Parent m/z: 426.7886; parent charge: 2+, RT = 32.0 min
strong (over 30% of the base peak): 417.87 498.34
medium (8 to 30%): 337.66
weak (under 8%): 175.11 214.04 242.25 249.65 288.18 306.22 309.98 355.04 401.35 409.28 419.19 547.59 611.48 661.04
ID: QIIPIIR
ID confidence: confident, 99%
Alternative assignments: none
Calculated mass: 851.5593 Da; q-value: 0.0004; Source protein: DEAD-box ATP-dependent RNA helicase CshB (cshB, A0A2T5ILC8); Protein positions: 30-36; Precursor neutral mass: 851.563 Da; Order not fixed by the main ion series: Q1-I2
Assignments:
| m/z | ion |
|---|---|
| 175.11 | y1 |
| 288.18 | y2 |
| 401.35 | y3 |
| 498.34 | y4 |
| 249.65 | y4 2+ |
| 611.48 | y5 |
| 417.87 | precursor-H2O 2+ |

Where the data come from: Derived from Trichococcus patagoniensis. Experimental condition: strain: DSM 18806T; material: cells; treatment: growth at 0 °C; extract: French press lysate, in-gel tryptic digest; fraction: gel slice b. Enzyme used for proteolysis: trypsin. MS instrument: LTQ Orbitrap | fragmentation: CID. The fragment scans are low resolution (about ±0.5 m/z).